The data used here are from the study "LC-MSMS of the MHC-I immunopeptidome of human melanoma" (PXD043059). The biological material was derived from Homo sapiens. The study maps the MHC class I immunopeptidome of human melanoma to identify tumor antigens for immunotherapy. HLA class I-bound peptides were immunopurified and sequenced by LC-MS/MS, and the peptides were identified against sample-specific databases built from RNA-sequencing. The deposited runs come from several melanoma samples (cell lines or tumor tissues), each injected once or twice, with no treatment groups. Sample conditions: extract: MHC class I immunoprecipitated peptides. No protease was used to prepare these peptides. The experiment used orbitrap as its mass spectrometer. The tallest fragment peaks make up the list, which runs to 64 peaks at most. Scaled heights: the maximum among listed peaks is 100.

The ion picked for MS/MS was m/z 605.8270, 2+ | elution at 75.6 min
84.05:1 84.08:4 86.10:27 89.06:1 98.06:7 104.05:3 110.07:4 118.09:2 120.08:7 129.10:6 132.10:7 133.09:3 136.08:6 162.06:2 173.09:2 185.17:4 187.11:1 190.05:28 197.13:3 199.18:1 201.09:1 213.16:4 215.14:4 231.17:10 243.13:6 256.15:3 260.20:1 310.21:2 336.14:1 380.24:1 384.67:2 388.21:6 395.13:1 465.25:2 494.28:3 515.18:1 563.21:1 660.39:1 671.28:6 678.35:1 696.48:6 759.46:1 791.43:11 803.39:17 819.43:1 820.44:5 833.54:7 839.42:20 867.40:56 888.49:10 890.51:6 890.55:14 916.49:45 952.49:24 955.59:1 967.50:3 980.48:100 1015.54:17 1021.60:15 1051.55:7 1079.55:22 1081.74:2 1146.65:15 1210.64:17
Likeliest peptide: (ac)-M(ox)MGHRPVLVL - 99%
Formula: C53H91N15O13S2
Calculated mass: 1209.6362 Da
Intensity explained: 72%
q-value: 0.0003
Organism: Homo sapiens
Residues the ladder does not order: none
Labelled peaks: 132.10 y(1)+, 231.17 y(2)+, 696.48 y(6)+, 833.54 y(7)+, 890.55 y(8)+, 1021.60 y(9)+, 190.05 b(1)+, 515.18 b(4)+, 671.28 b(5)+, 336.14 b(5)++, 384.67 b(6)++, 867.40 b(7)+, 980.48 b(8)+, 1079.55 b(9)+, 213.16 y(2)-H2O+, 803.39 b(7)-CH4SO+, 916.49 b(8)-CH4SO+, 162.06 a(1)+, 952.49 a(8)+, 1051.55 a(9)+, 1210.64 parent+, 197.13 int(PV), 310.21 int(PVL), 86.10 Imm-L/I, 104.05 Imm-M, 110.07 Imm-H